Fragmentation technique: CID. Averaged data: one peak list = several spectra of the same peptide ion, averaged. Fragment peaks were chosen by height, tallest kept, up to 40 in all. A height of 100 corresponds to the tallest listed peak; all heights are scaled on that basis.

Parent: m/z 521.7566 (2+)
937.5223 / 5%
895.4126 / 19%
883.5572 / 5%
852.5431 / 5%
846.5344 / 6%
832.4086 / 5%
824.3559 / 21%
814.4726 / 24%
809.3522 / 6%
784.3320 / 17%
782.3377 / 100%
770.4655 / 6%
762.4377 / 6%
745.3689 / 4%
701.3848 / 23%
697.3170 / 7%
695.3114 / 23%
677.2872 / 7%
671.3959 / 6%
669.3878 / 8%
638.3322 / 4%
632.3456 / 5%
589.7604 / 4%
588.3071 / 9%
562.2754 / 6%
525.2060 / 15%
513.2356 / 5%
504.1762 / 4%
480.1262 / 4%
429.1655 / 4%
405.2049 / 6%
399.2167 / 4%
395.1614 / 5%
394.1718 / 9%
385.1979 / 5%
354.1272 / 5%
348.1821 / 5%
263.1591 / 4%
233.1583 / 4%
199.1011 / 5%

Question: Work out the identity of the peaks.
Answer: y3 at 394.1718, y4 at 525.2060, y6 at 695.3114, y7 at 782.3377, y8 at 895.4126, b3 at 348.1821, b4 at 405.2049, b7 at 809.3522, y6-H2O at 677.2872, a2 at 233.1583, p-NH3^2 at 513.2356

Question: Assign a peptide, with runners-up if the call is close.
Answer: FLSGLMC[+57.0215]SK - confident

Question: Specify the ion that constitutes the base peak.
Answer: The ion y7 gives the peak at m/z 782.3377; it corresponds to the last 7 residues (SGLMCSK), charge 1+.

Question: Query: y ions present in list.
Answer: y3, y4, y6, y7 and y8.

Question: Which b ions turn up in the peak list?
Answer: b3, b4 and b7.

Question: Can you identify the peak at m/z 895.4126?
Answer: Ion: y8. m/z: 895.4126. Corresponds to the last 8 residues (LSGLMCSK), charge 1+.